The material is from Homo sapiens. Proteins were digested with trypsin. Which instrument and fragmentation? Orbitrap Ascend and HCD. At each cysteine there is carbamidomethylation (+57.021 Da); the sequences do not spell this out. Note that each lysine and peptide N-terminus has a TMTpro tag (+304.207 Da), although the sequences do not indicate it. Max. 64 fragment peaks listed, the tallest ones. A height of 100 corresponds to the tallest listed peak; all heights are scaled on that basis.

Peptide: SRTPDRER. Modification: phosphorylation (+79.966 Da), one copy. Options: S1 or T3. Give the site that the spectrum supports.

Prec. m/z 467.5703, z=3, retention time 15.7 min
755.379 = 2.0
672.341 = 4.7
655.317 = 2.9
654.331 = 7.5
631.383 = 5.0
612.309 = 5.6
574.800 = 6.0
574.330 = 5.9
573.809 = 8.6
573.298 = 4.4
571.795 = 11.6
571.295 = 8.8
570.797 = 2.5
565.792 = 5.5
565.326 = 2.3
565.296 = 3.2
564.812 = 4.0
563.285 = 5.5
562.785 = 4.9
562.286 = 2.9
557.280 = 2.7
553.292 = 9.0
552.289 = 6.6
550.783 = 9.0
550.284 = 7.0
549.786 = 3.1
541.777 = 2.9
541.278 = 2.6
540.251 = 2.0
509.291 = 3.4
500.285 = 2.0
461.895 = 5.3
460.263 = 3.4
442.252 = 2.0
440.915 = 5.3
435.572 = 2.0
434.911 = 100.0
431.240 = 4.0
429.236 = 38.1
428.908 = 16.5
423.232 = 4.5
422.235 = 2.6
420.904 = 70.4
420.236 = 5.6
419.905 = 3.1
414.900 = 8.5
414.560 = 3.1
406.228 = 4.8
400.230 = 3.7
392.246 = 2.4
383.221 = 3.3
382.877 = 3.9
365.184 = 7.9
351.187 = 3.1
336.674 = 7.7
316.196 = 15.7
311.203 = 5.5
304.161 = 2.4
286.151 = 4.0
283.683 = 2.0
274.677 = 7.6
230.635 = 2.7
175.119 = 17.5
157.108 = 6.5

b(2)^2 at 274.677 and b(1) at 392.246 can be matched with the modification on T3, but not with it on S1. Answer: T3 (SRT(ph)PDRER).

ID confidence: confident
Peak annotations: 157.108: y(1)-18; 175.119: y(1); 230.635: y(3)^2; 274.677: b(2)^2; 286.151: y(2)-18; 304.161: y(2); 316.196: b(3)-98^2; 336.674: y(5)^2; 365.184: b(3)^2; 392.246: b(1); 422.235: b(5)-98^2; 434.911: p-98^3; 442.252: y(3)-18; 460.263: y(3); 461.895: p-17^3; 500.285: b(6)-98^2; 557.280: y(4)-18; 564.812: b(7)-98^2; 631.383: b(3)-98; 654.331: y(5)-18; 655.317: y(5)-17; 672.341: y(5); 755.379: y(6)-98